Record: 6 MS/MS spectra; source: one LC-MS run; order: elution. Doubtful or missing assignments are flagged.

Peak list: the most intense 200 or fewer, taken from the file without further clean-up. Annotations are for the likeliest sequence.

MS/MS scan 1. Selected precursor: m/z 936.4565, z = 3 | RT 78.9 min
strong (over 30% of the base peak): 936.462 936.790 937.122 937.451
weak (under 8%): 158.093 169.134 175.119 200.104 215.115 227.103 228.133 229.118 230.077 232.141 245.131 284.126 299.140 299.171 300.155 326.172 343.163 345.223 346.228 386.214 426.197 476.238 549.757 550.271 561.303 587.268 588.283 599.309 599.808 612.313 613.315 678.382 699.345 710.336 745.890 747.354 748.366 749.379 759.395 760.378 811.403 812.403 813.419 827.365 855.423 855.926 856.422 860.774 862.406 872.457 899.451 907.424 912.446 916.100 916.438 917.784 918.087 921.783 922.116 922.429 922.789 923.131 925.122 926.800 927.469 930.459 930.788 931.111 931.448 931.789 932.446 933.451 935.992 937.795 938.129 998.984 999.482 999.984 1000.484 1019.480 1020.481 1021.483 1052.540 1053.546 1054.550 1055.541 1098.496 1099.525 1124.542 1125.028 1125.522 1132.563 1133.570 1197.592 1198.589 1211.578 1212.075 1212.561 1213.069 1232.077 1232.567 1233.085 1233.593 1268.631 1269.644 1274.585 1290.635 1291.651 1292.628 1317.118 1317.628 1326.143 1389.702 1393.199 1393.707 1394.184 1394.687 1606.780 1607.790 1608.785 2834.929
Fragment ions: nothing assigned
Best hit: not identified

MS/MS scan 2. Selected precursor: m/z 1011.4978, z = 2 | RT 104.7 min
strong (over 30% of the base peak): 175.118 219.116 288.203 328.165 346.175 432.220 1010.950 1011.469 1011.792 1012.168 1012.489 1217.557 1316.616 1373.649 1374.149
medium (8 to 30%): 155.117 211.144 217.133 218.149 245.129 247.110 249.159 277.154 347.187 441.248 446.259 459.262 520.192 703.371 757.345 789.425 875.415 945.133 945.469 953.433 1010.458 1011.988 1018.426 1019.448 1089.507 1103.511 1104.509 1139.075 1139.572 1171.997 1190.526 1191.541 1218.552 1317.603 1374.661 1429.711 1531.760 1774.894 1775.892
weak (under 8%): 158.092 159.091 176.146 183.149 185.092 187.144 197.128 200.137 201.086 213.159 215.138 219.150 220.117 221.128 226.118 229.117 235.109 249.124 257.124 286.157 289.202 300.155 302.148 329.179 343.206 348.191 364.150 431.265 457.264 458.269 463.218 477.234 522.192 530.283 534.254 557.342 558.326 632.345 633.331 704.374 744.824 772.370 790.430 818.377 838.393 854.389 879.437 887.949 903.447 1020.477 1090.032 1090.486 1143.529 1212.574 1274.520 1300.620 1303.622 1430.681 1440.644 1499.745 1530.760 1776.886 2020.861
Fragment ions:
218.15 → y2
347.19 → y3
446.26 → y4
632.35 → y5
703.37 → y6
875.42 → y8
1103.51 → y11
1217.56 → y12
1316.62 → y13
1429.71 → y14
1530.76 → y15
1774.89 → y17
887.95 → y17(2+)
247.11 → b2
200.14 → y2-H2O
329.18 → y3-H2O
879.44 → y17-NH3(2+)
1300.62 → b13-H2O
219.12 → a2
300.16 → int. VEA
328.17 → int. PFT-H2O
346.18 → int. PFT
459.26 → int. PFTI
558.33 → int. PFTIV
159.09 → immonium W
219.15 → y2 iso1
220.12 → a2 iso1
348.19 → y3 iso1
704.37 → y6 iso1
1104.51 → y11 iso1
1218.55 → y12 iso1
1531.76 → y15 iso1
1775.89 → y17 iso1
1776.89 → y17 iso2
Best hit: M[Oxidation]VPFTIVNGGNGDAWVEAK via the M+1 peak (very high, 99%)
Modifications: oxidation on M1 | Elemental formula: C90H137N23O28S | Calculated mass: 2019.9724 Da | Matched intensity: 30% | Protein: Chaperone protein DnaK (dnaK, Q5LWJ6) | Order not shown by the fragments: M1-V2, P3-F4, G9-N11, G12-D13, A18-K19

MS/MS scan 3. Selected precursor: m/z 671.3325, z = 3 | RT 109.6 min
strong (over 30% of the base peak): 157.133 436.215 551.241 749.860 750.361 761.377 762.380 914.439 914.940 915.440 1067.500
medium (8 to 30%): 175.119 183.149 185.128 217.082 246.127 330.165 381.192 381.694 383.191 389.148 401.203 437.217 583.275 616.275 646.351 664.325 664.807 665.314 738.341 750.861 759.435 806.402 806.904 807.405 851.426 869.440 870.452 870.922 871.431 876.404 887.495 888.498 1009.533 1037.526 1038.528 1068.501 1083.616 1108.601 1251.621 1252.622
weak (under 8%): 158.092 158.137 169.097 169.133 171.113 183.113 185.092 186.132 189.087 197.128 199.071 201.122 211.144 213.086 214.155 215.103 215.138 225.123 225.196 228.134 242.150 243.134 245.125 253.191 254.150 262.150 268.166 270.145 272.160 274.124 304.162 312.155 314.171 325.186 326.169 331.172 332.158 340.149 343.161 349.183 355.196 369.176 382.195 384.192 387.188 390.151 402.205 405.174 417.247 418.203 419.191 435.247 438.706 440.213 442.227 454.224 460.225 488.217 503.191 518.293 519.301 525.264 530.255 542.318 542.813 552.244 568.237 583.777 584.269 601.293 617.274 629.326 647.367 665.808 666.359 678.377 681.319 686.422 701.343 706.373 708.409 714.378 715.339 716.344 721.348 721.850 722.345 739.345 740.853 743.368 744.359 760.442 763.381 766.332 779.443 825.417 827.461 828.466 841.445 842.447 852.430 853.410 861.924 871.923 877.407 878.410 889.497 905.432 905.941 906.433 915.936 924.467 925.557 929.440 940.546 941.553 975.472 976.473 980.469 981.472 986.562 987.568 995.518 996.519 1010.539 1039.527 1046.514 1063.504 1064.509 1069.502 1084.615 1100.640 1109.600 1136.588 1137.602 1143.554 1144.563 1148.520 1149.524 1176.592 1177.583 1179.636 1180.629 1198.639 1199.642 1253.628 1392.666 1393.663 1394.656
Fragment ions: nothing assigned
Best hit: unknown

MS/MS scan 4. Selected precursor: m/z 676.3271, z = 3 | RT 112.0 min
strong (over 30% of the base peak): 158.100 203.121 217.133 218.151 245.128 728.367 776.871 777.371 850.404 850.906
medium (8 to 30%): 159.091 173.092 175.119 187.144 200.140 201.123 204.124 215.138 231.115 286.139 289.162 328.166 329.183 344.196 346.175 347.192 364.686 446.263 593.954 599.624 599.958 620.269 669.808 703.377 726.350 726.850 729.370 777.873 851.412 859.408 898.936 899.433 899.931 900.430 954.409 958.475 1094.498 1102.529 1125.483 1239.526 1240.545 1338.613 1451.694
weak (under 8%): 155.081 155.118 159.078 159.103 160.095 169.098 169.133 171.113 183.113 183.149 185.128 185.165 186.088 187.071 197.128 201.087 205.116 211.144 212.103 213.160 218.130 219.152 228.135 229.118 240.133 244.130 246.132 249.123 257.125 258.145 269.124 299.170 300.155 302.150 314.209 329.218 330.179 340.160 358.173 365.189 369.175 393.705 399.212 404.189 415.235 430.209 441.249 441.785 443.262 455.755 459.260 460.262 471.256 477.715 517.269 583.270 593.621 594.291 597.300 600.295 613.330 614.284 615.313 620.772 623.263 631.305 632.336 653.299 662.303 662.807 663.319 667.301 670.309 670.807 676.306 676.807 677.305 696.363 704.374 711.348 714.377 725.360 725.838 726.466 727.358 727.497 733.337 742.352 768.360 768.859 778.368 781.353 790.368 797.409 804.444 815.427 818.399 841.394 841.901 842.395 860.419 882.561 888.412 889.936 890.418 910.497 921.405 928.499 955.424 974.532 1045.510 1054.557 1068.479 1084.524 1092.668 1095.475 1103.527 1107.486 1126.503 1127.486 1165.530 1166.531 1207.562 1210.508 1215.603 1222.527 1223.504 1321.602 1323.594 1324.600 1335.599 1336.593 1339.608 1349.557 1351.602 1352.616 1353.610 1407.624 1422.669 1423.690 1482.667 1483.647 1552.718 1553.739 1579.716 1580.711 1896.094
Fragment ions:
218.15 → y2
347.19 → y3
446.26 → y4
632.34 → y5
703.38 → y6
1068.48 → y10
1125.48 → y11
1239.53 → y12
620.27 → y12(2+)
1338.61 → y13
669.81 → y13(2+)
1451.69 → y14
726.35 → y14(2+)
1552.72 → y15
776.87 → y15(2+)
850.40 → y16(2+)
898.94 → y17(2+)
599.62 → y17(3+)
231.12 → b2
328.17 → b3
200.14 → y2-H2O
201.12 → y2-NH3
329.18 → y3-H2O
615.31 → y5-NH3
1107.49 → y11-H2O
1222.53 → y12-NH3
1321.60 → y13-NH3
768.36 → y15-NH3(2+)
841.39 → y16-H2O(2+)
889.94 → y17-H2O(2+)
890.42 → y17-NH3(2+)
203.12 → a2
169.13 → int. VP-CO
173.09 → int. EA-CO
185.17 → int. IV-CO
187.14 → int. TI-CO
197.13 → int. VP
201.09 → int. EA
213.16 → int. IV
215.14 → int. TI
217.13 → int. PF-CO
229.12 → int. VE
245.13 → int. PF
249.12 → int. FT
300.16 → int. VEA
314.21 → int. TIV
344.20 → int. VPF
346.18 → int. PFT
459.26 → int. PFTI
159.09 → immonium W
160.10 → immonium W iso1
204.12 → a2 iso1
219.15 → y2 iso1
246.13 → int. PF iso1
460.26 → int. PFTI iso1
599.96 → y17(3+) iso1
600.30 → y17(3+) iso2
620.77 → y12(2+) iso1
670.31 → y13(2+) iso1
670.81 → y13(2+) iso2
704.37 → y6 iso1
726.85 → y14(2+) iso1
727.36 → y14(2+) iso2
768.86 → y15-NH3(2+) iso1
777.37 → y15(2+) iso1
777.87 → y15(2+) iso2
778.37 → y15(2+) iso3
841.90 → y16-H2O(2+) iso1
850.91 → y16(2+) iso1
851.41 → y16(2+) iso2
899.43 → y17(2+) iso1
899.93 → y17(2+) iso2
900.43 → y17(2+) iso3
1339.61 → y13 iso1
Best hit: MVPFTIVNGGNGDAWVEAK, carrying a sodium ion in place of a proton (+21.982 Da) at an undetermined site (high, 90%)
Protein: Chaperone protein DnaK (dnaK, Q5LWJ6)

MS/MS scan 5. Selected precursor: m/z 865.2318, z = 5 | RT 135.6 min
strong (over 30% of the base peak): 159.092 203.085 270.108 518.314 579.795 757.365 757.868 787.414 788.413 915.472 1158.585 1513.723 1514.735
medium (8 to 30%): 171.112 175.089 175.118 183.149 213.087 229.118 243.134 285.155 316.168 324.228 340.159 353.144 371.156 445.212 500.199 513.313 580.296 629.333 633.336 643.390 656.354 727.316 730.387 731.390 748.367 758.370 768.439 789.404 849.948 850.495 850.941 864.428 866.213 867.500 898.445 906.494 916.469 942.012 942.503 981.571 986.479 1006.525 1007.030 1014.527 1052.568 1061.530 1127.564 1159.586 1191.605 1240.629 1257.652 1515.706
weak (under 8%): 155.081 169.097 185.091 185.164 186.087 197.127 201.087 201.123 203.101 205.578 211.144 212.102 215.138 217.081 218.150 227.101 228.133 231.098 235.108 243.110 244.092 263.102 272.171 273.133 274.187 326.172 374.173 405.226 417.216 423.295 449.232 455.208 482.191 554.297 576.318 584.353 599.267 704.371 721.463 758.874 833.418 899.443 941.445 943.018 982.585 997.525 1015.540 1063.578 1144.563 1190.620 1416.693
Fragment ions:
175.12 → y1
274.19 → y2
405.23 → y3
518.31 → y4
633.34 → y5
730.39 → y6
787.41 → y7
915.47 → y8
1014.53 → y9
1416.69 → y13
1513.72 → y14
757.37 → y14(2+)
203.09 → b2
316.17 → b3
445.21 → b4
768.44 → b7
867.50 → b8
1052.57 → b10
898.45 → y8-NH3
449.23 → y8-H2O(2+)
997.53 → y9-NH3
748.37 → y14-H2O(2+)
175.09 → a2
417.22 → a4
212.10 → int. PGG
243.11 → int. GGQ
270.11 → int. PGD
285.16 → int. VQG
324.23 → int. PIL
326.17 → int. PDL
340.16 → int. PGGQ
371.16 → int. PGDT
374.17 → int. MLE
423.30 → int. PILV
500.20 → int. PGDTE
599.27 → int. PGDTEV
159.09 → immonium W
731.39 → y6 iso1
757.87 → y14(2+) iso1
758.37 → y14(2+) iso2
758.87 → y14(2+) iso3
788.41 → y7 iso1
899.44 → y8-NH3 iso1
916.47 → y8 iso1
1514.74 → y14 iso1
Best hit: AMLEPILVQGIEPGGQLTTTTEVENWPGDTEVQGPDLMVR via the M+1 peak (moderate, 70%) or AMLEPILVQGIEPGGQLTTTTEVEN[Deamidated]WPGDTEVQGPDLMVR (very low, 10%) or AMLEPILVQGIEPGGQ[Deamidated]LTTTTEVENWPGDTEVQGPDLMVR (very low, 5%)
The 1 Da shift has two readings: isotope or deamidation.
Protein: Thioredoxin reductase (trxB, Q5LUZ9)

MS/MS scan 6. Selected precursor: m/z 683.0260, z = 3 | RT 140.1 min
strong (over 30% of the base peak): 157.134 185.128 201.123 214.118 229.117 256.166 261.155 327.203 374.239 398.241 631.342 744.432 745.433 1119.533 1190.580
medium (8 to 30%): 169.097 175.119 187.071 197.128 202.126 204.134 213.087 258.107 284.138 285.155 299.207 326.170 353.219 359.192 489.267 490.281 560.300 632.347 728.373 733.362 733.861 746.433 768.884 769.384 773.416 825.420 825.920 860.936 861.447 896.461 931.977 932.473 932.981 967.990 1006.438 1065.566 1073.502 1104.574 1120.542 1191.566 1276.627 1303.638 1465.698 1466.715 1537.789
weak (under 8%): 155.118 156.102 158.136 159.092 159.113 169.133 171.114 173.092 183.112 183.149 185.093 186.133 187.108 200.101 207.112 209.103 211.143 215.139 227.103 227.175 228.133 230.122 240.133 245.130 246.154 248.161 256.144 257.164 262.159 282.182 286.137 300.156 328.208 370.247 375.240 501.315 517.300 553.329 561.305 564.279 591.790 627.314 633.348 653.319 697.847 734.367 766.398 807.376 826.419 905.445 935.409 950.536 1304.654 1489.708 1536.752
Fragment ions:
204.13 → y2
261.16 → y3
374.24 → y4
489.27 → y5
560.30 → y6
631.34 → y7
744.43 → y8
1065.57 → y11
697.85 → y14(2+)
1465.70 → y15
733.36 → y15(2+)
1536.75 → y16
768.88 → y16(2+)
825.42 → y17(2+)
860.94 → y18(2+)
896.46 → y19(2+)
931.98 → y20(2+)
185.13 → b2
256.17 → b3
327.20 → b4
398.24 → b5
1119.53 → b12
1190.58 → b13
1303.64 → b14
187.11 → y2-NH3
157.13 → a2
299.21 → a4
370.25 → a5
171.11 → int. LG
187.07 → int. AD
201.12 → int. DL-CO
214.12 → int. AAA
227.18 → int. LL
228.13 → int. LGG
229.12 → int. DL
258.11 → int. AAD
285.16 → int. AAAA
300.16 → int. ADL
158.14 → a2 iso1
186.13 → b2 iso1
202.13 → int. DL-CO iso1
230.12 → int. DL iso1
262.16 → y3 iso1
328.21 → b4 iso1
375.24 → y4 iso1
561.31 → y6 iso1
632.35 → y7 iso1
633.35 → y7 iso2
745.43 → y8 iso1
746.43 → y8 iso2
769.38 → y16(2+) iso1
825.92 → y17(2+) iso1
826.42 → y17(2+) iso2
1120.54 → b12 iso1
Best hit: IAAAALAADDVDALLAADLGGK + a sodium ion in place of a proton (+21.982 Da) (site open) (high, 90%)
Protein: Elongation factor Ts (tsf, Q5LRZ5)

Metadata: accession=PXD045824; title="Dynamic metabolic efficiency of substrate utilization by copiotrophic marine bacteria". Species listed for the study: Alteromonas macleodii and Ruegeria pomeroyi DSS-3. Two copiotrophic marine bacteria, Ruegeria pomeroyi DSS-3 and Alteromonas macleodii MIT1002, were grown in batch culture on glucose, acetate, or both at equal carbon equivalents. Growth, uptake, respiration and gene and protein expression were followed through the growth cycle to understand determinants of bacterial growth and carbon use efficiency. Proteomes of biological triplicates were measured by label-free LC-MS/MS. Sample conditions: strain: DSS-3; material: cells; medium: acetate. The protein sample was treated with trypsin for digestion. MS instrument: Orbitrap Fusion.